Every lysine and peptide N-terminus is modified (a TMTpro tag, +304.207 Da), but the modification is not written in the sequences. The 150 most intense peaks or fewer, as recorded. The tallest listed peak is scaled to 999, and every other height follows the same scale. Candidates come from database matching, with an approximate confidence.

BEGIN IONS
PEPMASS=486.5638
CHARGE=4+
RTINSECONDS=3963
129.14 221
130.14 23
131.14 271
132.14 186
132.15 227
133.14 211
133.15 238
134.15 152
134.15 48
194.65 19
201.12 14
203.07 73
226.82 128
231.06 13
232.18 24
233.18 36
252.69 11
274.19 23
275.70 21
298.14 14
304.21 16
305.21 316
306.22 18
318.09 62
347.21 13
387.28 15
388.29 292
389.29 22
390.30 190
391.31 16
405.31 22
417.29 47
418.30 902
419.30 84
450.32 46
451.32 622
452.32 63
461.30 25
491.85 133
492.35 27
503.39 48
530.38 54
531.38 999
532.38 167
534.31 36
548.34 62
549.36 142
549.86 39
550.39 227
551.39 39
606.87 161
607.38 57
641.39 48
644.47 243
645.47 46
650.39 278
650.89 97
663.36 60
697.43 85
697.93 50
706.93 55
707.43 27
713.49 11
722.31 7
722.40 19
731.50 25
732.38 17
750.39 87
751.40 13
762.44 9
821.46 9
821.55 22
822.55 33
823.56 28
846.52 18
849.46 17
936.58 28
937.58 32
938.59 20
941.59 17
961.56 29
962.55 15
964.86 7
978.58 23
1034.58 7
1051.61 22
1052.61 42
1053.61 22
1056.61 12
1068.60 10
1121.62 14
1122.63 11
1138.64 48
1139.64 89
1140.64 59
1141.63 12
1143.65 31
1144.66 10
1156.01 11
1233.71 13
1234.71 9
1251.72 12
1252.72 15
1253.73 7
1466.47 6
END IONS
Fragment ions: y1 +K 451.32; y2 +V 550.39; y2^2 275.70; y3^2 +K 491.85; y4^2 +D 549.36; y5^2 +D 606.87; y6^2 +S 650.39; y7^2 +L 706.93; b1 +I 418.30; b2 +I 531.38; b3 +L 644.47; b4 +S 731.50; b5 +D 846.52; b6 +D 961.56; b7^2 +K 697.43; y6-H2O^2 641.39; b4-H2O 713.49; a1 390.30; a2 503.39; int(LS) 201.12; int(SD) 203.07; int(DD) 231.06; int(SDD) 318.09; int(DK) 548.34; int(DDK) 663.36; int(SDDK) 750.39; whole tag 305.21; tag reporter 129.14; tag reporter 130.14; tag reporter 131.14; tag reporter 132.14; tag reporter 132.15; tag reporter 133.14; tag reporter 133.15; tag reporter 134.15; tag reporter 134.15; whole tag 13C 306.22; a1 13C 391.31; b1 13C 419.30; y1 13C 452.32; y3^2 13C 492.35; b2 13C 532.38; y4^2 13C 549.86; y2 13C 551.39; y5^2 13C 607.38; b3 13C 645.47; y6^2 13C 650.89; b7^2 13C 697.93; y7^2 13C 707.43; int(SDDK) 13C 751.40; b6 13C 962.55
Possible identities:
#1 IILSDDKVK, high
Mods: only the fixed ones
Chemical formula: C70[13C]21H158N14[15N]6O24
Matched intensity: 82%
Bonds covered: 8 of 8
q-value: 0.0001
Stretches of unproven order: none

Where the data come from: The proteins had been digested by trypsin. Measured on Orbitrap Fusion Lumos.